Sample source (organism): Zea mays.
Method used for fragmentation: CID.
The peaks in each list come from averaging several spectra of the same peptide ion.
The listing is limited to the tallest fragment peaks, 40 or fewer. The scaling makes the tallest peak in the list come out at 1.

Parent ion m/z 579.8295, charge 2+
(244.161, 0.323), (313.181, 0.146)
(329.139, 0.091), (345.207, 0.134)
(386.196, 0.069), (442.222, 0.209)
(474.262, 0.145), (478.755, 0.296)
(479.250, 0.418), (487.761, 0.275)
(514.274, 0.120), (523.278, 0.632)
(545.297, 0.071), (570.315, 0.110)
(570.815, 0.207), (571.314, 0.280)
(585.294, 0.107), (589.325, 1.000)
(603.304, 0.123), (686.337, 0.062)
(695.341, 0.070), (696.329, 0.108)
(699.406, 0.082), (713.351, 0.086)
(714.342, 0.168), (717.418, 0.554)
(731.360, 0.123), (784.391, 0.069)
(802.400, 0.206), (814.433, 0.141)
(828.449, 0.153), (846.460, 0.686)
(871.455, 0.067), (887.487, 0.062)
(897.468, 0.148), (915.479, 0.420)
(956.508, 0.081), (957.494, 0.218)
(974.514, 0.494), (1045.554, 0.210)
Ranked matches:
  LAQEKPFTPK [near certain, 99%]
Molecular formula: C54H87N13O15; Calculated monoisotopic mass: 1157.6445 Da; Bonds covered: 7 of 9; Residues whose order the peaks leave open: P6-F7, P9-K10
Labelled peaks: 244.16 = y2, 345.21 = y3, 589.33 = y5, 717.42 = y6, 846.46 = y7, 974.51 = y8, 487.76 = y8^2+, 1045.55 = y9, 523.28 = y9^2+, 313.18 = b3, 442.22 = b4, 570.32 = b5, 814.43 = b7, 915.48 = b8, 474.26 = y4-18, 699.41 = y6-18, 828.45 = y7-18, 956.51 = y8-18, 957.49 = y8-17, 478.76 = y8-18^2+, 479.25 = y8-17^2+, 514.27 = y9-18^2+, 897.47 = b8-18, 887.49 = a8, 570.82 = p-18^2+, 329.14 = int. AQE, 386.20 = int. QEK, 571.31 = p-18^2+ iso1